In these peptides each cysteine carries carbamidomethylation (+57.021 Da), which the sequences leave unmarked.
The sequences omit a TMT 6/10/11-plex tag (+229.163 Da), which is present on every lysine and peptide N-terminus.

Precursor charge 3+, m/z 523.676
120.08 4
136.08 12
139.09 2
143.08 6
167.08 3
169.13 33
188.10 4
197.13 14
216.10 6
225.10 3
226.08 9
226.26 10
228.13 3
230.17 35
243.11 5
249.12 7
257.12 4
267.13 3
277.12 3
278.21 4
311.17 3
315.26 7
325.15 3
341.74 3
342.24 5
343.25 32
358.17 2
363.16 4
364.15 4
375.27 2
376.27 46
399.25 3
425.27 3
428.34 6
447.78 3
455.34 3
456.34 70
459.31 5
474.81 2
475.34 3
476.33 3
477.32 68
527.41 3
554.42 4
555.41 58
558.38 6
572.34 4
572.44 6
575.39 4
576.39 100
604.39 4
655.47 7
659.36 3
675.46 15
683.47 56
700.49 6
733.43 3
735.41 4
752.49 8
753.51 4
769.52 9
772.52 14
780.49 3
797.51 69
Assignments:
int PV-CO 169.13
int PV 197.13
int VQ 228.13
whole tag 230.17
int QN 243.11
int NPV 311.17
a1 315.26
b1 343.25
y1 376.27
a2 428.34
b2 456.34
y2-H2O 459.31
y2 477.32
a3 527.41
b3 555.41
y3-H2O 558.38
y3 576.39
a4 655.47
y4 675.46
b4 683.47
a5 769.52
y5 772.52
b5-NH3 780.49
b5 797.51
Peptide call: LIVQNPVVTK, firm, 99%
Molecular formula: C67[13C]8H131N15[15N]2O18
Theoretical neutral mass: 1568.0067 Da
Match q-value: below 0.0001
From protein: Ubiquitin carboxyl-terminal hydrolase 34 (USP34, Q70CQ2)
Position in protein: 2818-2827
Organism: Homo sapiens
Neutral mass: 1568.006 Da

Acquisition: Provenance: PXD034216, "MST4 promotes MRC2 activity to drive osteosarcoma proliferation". Organism: Homo sapiens. Conditions of this sample: strain: SaOS-2; material: osteosarcoma cells; tmt mix: MST4 overexpression and empty vector control, three replicates each. Enzyme used for proteolysis: trypsin. Precursors were fragmented using HCD; instrument: Orbitrap Fusion.